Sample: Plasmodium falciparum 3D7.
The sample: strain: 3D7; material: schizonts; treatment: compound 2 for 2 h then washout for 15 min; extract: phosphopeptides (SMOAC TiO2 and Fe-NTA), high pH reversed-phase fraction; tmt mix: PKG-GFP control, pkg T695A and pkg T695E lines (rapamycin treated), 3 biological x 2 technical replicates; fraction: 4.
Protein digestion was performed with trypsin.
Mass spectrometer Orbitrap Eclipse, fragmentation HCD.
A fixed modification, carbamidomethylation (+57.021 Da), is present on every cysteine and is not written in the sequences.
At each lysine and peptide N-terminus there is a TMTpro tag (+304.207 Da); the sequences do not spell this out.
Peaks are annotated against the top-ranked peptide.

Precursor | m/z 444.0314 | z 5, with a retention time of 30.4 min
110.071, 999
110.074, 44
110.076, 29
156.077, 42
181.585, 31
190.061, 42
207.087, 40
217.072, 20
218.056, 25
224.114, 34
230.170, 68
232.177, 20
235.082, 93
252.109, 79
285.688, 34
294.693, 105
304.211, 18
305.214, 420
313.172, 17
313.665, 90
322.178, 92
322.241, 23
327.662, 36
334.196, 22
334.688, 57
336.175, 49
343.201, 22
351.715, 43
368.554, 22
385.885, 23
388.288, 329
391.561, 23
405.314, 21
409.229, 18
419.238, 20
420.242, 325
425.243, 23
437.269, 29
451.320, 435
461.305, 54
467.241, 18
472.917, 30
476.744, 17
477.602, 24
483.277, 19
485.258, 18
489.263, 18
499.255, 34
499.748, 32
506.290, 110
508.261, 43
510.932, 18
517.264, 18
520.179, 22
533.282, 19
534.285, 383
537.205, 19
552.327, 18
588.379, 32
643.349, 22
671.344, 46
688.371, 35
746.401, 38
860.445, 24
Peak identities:
y1	451.320
y2	588.379
y2++	294.693
y3++	351.715
y4++	409.229
b1	420.242
b2	534.285
b3	671.344
b3++	336.175
b4++	552.327
b4+++	368.554
y3-NH3++	343.201
y6-H3PO4++	508.261
b3-NH3++	327.662
a2	506.290
a3	643.349
internal NH-CO	224.114
internal NH	252.109
H immonium	110.071
intact tag	305.214
Assignment: DNHKS(ph)EDNHK (99%)
Chemical formula: C72[13C]21H150N21[15N]6O32P; Monoisotopic mass: 2215.1204 Da; Precursor mass error: +0.1 ppm; Backbone bonds with an ion: 8 of 9; Protein: Protein CINCH (PF3D7_0407800, Q9U0K8); Protein's organism: Plasmodium falciparum; Precursor neutral mass: 2215.121 Da